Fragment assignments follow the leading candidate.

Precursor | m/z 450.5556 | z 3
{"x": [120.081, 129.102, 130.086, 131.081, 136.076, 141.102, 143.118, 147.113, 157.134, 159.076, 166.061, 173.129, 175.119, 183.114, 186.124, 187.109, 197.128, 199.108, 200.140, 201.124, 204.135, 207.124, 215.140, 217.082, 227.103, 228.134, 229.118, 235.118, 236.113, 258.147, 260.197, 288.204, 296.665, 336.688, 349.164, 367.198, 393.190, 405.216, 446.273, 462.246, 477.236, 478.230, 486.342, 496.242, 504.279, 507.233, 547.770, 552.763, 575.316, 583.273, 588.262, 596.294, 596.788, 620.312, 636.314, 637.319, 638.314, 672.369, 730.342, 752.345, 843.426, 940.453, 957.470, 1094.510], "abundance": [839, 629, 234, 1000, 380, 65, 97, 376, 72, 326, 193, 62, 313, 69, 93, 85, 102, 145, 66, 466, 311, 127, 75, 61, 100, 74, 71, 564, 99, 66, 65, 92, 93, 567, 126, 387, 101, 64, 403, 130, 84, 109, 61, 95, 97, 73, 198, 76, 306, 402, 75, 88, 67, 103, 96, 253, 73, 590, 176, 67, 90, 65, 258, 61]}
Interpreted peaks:
120.081  F immonium
129.102  y1-H2O
130.086  y1-NH3
131.081  a2
136.076  Y immonium
147.113  y1
159.076  b2
186.124  y2-H2O
187.109  y2-NH3
204.135  y2
207.124  int. PH-CO
217.082  int. SE
228.134  a3
235.118  int. PH
349.164  int. PHN
367.198  y3
393.190  b4
462.246  int. PHNL
477.236  int. LFSE
478.230  y4-H2O
496.242  y4
507.233  b5
547.770  y9++
583.273  y5
596.294  y10++
620.312  b6
730.342  y6
843.426  y7
957.470  y8
What it could be:
* SAPHNLFSEYGK (confidence 0.99)
Explained intensity: 59% | Bonds covered: 10 of 11 | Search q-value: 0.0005 | Measured neutral mass: 1348.645 Da | Order taken from the database: S1-A2

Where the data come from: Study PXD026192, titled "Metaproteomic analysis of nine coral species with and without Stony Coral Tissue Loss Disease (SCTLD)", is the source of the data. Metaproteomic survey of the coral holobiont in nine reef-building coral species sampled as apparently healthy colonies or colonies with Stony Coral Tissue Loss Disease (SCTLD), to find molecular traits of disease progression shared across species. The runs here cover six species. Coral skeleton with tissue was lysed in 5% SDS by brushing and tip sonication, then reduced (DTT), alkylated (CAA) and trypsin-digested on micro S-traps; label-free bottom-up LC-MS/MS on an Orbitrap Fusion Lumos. Sample details: organism: Pseudodiploria clivosa; material: coral nubbin (tissue with skeleton). Protease for the digest: trypsin. The peptides were measured on Orbitrap Fusion Lumos.